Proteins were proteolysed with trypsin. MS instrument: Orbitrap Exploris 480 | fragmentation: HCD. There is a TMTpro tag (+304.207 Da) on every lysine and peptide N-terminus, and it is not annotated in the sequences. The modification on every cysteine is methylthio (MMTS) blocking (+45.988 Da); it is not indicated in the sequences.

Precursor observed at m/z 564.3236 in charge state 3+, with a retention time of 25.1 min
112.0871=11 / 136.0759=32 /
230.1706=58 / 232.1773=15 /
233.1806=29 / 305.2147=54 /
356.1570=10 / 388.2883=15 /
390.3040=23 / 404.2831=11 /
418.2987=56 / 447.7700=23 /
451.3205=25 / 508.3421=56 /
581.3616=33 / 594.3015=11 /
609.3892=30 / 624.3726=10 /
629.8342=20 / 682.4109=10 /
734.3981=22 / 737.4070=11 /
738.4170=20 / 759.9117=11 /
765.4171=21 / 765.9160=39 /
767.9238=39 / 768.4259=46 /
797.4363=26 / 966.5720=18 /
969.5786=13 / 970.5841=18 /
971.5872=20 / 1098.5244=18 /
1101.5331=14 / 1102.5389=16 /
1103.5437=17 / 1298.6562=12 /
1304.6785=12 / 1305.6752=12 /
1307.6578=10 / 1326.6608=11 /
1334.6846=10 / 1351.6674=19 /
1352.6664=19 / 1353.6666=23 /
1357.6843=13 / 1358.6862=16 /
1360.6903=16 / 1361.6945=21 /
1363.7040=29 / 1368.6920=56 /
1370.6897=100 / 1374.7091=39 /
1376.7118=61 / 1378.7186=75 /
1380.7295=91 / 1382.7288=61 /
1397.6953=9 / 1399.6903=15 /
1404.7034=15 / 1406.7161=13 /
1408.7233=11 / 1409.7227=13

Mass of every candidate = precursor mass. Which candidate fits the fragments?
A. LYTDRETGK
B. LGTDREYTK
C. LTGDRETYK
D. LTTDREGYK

A; LYTDRETGK.

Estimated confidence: confident, 99%
Annotated peaks: [(112.0871, "R-NH3 immonium"), (136.0759, "Y immonium"), (305.2147, "tag ion"), (390.3040, "a1"), (418.2987, "b1"), (447.7700, "y5++"), (451.3205, "y1"), (508.3421, "y2"), (581.3616, "b2"), (609.3892, "y3"), (682.4109, "b3"), (797.4363, "b4")]